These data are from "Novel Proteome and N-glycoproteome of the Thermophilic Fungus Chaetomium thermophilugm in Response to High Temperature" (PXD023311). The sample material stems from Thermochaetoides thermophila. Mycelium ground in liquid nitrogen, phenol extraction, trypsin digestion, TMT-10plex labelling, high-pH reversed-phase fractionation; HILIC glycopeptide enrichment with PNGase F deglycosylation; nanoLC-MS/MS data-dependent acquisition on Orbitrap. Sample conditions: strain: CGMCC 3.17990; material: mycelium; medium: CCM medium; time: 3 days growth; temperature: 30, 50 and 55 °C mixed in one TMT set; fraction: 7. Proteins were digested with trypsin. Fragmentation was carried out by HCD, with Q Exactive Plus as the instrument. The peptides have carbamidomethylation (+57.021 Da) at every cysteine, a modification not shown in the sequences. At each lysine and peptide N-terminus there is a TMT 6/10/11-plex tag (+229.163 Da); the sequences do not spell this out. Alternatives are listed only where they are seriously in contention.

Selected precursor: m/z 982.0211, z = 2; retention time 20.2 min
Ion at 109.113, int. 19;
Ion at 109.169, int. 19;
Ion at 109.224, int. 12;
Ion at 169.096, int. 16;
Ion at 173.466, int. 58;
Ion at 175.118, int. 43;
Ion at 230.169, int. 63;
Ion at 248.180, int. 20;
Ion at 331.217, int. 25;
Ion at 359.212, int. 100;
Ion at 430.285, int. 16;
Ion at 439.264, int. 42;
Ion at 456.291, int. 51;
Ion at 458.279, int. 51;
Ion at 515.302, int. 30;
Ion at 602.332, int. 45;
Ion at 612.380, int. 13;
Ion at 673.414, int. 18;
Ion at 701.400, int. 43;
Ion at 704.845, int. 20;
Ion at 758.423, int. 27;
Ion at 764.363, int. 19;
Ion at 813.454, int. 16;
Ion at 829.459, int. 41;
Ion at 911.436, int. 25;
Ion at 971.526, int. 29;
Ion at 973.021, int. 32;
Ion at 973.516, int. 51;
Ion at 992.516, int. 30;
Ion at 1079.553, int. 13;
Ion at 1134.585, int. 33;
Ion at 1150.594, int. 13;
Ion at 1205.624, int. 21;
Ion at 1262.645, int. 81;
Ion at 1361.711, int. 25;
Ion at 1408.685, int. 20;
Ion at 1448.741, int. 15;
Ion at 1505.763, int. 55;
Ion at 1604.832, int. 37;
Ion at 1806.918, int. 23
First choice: EVGSVGAYSASNGVPAIR (very high, 99%)
PTMs: only the fixed ones; Molecular formula: C82[13C]4H140N23[15N]O28; Calculated monoisotopic mass: 1962.0373 Da; Bond coverage: 14 of 17; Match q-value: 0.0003; Source protein: Glutamate pyruvate transaminase (CTHT_0044020, G0S8Z8); Measured neutral mass: 1962.028 Da; Order not shown by the fragments: S11-N12, P15-I17
Peak annotations:
y1	175.118
y4	456.291
y6	612.380
y8	813.454
y10	971.526
y11	1134.585
y12	1205.624
y13	1262.645
y14	1361.711
y15	1448.741
y16	1505.763
b1	359.212
b2	458.279
b3	515.302
b4	602.332
b5	701.400
b6	758.423
b7	829.459
b8	992.516
b9	1079.553
b10	1150.594
b13	1408.685
y4-NH3	439.264
a1	331.217
a2	430.285
prec-H2O++	973.021
prec-NH3++	973.516
int(PA)	169.096
tag ion	230.169